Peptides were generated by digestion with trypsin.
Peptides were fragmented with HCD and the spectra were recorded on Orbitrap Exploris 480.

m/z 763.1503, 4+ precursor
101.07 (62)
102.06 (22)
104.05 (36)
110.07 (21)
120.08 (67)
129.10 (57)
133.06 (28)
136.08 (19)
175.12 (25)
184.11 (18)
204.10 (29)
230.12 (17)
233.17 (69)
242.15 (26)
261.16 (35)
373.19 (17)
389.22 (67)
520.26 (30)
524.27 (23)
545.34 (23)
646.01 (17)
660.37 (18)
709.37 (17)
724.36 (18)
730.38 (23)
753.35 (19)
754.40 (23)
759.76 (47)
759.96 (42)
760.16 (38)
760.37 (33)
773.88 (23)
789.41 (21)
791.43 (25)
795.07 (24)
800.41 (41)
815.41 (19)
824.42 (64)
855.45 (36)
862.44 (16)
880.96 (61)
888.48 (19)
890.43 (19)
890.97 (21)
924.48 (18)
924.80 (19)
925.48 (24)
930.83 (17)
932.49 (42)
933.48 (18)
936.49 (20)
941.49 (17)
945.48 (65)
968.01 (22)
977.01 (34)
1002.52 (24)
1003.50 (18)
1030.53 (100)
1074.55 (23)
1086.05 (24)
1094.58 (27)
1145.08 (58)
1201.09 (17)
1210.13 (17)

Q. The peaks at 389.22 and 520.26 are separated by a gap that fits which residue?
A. For a gap of 131.04, the match is methionine (M), with residue mass 131.04.

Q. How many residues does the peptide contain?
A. 26 residues.

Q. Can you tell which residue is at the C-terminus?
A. Arginine [R].

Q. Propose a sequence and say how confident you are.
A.
* FLQMIQTQGLELTESQKADVEDLEKR | 0.99

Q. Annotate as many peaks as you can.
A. 101.07 Imm-Q, 102.06 Imm-E, 104.05 Imm-M, 120.08 Imm-F, 175.12 y1, 230.12 QT internal, 233.17 a2, 242.15 LQ internal, 261.16 b2, 373.19 LQM internal, 389.22 b3, 520.26 b4, 545.34 y4, 660.37 y5, 709.37 y12^2+, 773.88 y13^2+, 789.41 y6, 815.41 y14-18^2+, 824.42 y14^2+, 862.44 b7, 880.96 y15^2+, 888.48 y7, 936.49 y16-18^2+, 945.48 y16^2+, 1003.50 y8, 1030.53 y18^2+, 1074.55 y9, 1086.05 y19-17^2+, 1094.58 y19^2+, 1145.08 y20^2+

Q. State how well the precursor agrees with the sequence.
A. We calculate m/z 763.1432, so the error is +9.3 ppm.

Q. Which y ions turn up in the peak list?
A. y1, y4, y5, y6, y7, y8, y9, y12, y13, y14, y15, y16, y18, y19 and y20.

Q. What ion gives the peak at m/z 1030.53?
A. m/z: 1030.53 | Ion: y18^2+ | Description: the last 18 residues (GLELTESQKADVEDLEKR), charge 2+

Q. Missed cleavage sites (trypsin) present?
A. 2 left uncut: after K17 and K25.